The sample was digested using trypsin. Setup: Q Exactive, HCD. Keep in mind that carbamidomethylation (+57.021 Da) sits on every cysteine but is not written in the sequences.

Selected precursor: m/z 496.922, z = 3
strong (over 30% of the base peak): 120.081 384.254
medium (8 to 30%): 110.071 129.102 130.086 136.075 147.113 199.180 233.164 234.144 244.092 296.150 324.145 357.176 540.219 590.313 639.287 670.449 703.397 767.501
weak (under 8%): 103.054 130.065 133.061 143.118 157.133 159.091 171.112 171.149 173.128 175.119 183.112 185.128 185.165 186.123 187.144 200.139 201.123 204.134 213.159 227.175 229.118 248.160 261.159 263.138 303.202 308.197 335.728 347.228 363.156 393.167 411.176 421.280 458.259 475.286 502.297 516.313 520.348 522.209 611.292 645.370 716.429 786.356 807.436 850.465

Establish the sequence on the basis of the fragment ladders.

Precursor (3+) at m/z 496.922: neutral mass 1487.744 Da.

Start at 19.018 (water plus a proton) and follow the y series from the C-terminus:
y1 147.113: +128.095 = K
y2 234.144: +87.031 = S
y3 347.228: +113.084 = L/I
y4 475.286: +128.058 = Q
y5 590.313: +115.027 = D
y6 703.397: +113.084 = L/I
y7 850.465: +147.068 = F
Step from the final y ion to the whole peptide (MH+): 638.29 = an open gap

b-ion ladder, read starting at the N-terminus, from a single proton (1.007):
b2 324.145: +323.138 = a gap that may be H + W (this step gives no order)
b3 411.176: +87.031 = S
b4 540.219: +129.043 = E
b5 639.287: +99.068 = V
b6 786.356: +147.069 = F

The steps fix <gap 323.138>SEVFLDQLSK, where a mass stands for residues that they leave open. Leu and Ile weigh the same, so both are written L.

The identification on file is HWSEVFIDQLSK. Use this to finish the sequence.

- HW: calculated 323.138, observed 323.138
Total: 1487.741 Da calculated, 1487.744 Da from the precursor.

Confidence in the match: near certain, 99%
Fragment annotation: [(110.071, "imm(H)"), (120.081, "imm(F)"), (129.102, "y1-18"), (130.086, "y1-17"), (147.113, "y1"), (159.091, "imm(W)"), (173.128, "internal-LS-28"), (183.112, "internal-LS-18"), (201.123, "internal-LS"), (229.118, "internal-EV"), (233.164, "internal-FI-28"), (234.144, "y2"), (244.092, "internal-DQ"), (261.159, "internal-FI"), (296.150, "a2"), (324.145, "b2"), (347.228, "y3"), (357.176, "internal-IDQ"), (393.167, "b3-18"), (411.176, "b3"), (458.259, "y4-17"), (475.286, "y4"), (522.209, "b4-18"), (540.219, "b4"), (590.313, "y5"), (611.292, "a5"), (639.287, "b5"), (703.397, "y6"), (786.356, "b6"), (850.465, "y7")]